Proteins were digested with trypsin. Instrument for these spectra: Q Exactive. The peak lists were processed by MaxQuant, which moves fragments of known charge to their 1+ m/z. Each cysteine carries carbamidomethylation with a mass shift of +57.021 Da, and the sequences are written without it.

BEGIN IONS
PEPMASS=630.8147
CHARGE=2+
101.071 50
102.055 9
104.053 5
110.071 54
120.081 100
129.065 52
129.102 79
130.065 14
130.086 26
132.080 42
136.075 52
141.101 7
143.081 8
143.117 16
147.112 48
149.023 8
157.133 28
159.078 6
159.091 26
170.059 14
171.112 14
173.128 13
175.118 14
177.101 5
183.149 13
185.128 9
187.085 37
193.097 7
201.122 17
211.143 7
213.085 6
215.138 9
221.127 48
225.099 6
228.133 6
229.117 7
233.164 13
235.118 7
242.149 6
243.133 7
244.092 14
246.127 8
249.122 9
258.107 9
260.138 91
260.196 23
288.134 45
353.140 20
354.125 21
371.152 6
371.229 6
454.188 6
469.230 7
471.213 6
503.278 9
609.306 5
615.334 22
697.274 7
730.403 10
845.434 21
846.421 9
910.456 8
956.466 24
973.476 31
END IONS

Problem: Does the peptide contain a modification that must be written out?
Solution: No modification to report.

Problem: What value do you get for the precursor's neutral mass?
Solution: Computed: 1259.615 Da. Method: (m/z − 1.00728) × 2.

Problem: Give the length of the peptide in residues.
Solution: The peptide is 10 residues long.

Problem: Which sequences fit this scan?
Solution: TWQDNLNEIK, probability 0.99

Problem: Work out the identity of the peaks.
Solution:
| m/z | ion |
|---|---|
| 260.138 | a2 |
| 129.102 | y1-H2O |
| 101.071 | immonium Q |
| 147.112 | y1 |
| 288.134 | b2 |
| 973.476 | y8 |
| 130.086 | y1-NH3 |
| 159.091 | immonium W |
| 956.466 | y8-NH3 |
| 260.196 | y2 |
| 845.434 | y7 |
| 730.403 | y6 |
| 503.278 | y4 |
| 102.055 | immonium E |
| 371.229 | y3-H2O |

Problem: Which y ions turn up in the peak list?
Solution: y1, y2, y4, y6, y7 and y8.